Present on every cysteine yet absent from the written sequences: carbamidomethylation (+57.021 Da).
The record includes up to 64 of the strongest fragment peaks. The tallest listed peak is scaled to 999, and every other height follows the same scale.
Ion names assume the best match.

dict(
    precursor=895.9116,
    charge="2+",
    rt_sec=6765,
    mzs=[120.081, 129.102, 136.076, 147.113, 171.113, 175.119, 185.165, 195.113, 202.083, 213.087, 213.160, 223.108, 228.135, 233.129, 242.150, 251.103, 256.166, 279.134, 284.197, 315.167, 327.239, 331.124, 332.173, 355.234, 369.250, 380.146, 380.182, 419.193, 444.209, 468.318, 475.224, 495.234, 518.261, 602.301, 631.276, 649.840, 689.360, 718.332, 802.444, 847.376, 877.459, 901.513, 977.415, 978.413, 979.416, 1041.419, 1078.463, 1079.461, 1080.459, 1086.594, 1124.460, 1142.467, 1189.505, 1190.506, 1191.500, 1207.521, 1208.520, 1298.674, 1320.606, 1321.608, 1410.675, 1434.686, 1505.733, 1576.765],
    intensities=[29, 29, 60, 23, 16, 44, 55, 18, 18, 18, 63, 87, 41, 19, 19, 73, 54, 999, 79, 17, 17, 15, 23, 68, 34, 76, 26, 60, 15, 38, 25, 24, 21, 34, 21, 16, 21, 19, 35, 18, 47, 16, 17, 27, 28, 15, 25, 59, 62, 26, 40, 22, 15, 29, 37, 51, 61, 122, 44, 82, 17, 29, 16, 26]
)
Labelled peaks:
136.076 imm. Y
185.165 int LV-CO
202.083 int NS
213.160 int LV
223.108 int YS-CO
228.135 b2+
251.103 int YS
279.134 y2+
315.167 b3+
331.124 int NSE
380.146 int SEY
380.182 y3+
419.193 y4-H2O+
444.209 b4+
518.261 y5-H2O+
977.415 b9-CH4SO+
1041.419 b9+
1078.463 b10-CH4SO+
1124.460 b10-H2O+
1142.467 b10+
Sequence: LNSEYSM[Oxidation]AETLVGTPY (confidence 0.90)
Modifications: oxidation on M7 | Calculated monoisotopic mass: 1789.8080 Da | Error: +0.3 ppm | Intensity explained: 53% | Backbone bonds with an ion: 7 of 15 | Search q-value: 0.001 | Protein: Serine/threonine-protein kinase Nek9 (NEK9, Q8TD19) | Location: 201-216 | Observed mass: 1789.809 Da | Peptide ends: one end was not made by the enzyme

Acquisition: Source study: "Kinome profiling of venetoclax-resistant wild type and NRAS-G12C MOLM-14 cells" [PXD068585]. Organism(s): Homo sapiens. Conditions of this sample: strain: MOLM-14; material: cells; genotype: NRAS G12C; extract: multiplexed kinase inhibitor bead enrichment. Protein cleavage by trypsin. The instrument was Q Exactive HF, and the fragmentation method was HCD.